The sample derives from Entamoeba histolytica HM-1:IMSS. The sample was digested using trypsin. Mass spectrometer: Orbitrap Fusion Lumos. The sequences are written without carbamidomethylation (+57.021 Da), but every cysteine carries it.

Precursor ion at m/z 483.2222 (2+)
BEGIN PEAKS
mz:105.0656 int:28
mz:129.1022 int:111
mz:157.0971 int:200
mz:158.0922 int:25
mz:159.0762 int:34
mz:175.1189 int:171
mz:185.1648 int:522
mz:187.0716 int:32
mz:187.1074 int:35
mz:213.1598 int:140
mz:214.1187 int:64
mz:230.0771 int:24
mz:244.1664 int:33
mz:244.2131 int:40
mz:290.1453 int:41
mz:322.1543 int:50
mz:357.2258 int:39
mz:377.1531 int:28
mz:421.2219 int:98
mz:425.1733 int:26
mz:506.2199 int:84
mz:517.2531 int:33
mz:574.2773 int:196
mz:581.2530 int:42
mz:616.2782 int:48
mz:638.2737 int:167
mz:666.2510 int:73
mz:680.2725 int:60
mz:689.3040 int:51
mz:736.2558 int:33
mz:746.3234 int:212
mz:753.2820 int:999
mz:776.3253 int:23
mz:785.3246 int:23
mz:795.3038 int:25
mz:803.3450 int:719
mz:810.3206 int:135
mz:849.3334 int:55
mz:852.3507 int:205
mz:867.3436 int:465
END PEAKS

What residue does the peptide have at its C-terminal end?
Residue: arginine (R).

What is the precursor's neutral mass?
In daltons, 964.430, from (m/z − 1.00728) × 2.

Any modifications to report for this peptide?
No modifications to list.

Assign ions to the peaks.
y1 +R = 175.1189, y2 +D = 290.1453, y4 +SE = 506.2199, y5 +C = 666.2510, y6 +S = 753.2820, y7 +V = 852.3507, b2 +IV = 213.1598, y1-NH3 = 158.0922, y6-NH3 = 736.2558, a2 = 185.1648, int VS = 187.1074

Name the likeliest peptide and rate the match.
IVSCSEDR
Assignment confidence: 99%
Likely co-fragmented peptide: VGGDGCVM(ox)R [z=2] - b2 = 157.0971, b3 = 214.1187, y2 = 322.1543, y3 = 421.2219, y4 = 581.2530, y5 = 638.2737, y7 = 810.3206, y8 = 867.3436